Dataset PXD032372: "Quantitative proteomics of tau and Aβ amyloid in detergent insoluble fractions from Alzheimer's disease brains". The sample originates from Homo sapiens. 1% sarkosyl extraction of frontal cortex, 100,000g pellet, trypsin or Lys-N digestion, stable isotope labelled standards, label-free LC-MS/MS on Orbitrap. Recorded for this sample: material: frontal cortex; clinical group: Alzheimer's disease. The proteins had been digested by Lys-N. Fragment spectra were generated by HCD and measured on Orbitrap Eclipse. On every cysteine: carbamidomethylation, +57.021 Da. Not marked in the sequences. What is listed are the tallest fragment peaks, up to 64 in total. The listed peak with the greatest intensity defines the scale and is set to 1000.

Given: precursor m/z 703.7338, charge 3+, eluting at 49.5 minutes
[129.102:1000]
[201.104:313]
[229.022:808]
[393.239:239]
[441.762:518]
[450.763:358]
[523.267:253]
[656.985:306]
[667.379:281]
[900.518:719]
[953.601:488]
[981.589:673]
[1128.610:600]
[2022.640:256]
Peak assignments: 900.518: y8; 981.589: b9; 1128.610: y10; 441.762: b8++; 450.763: y8++; 667.379: internal PDLKNV; 393.239: b7++
Peptide: KSRLQTAPVPMPDLKNVKS, probability 60%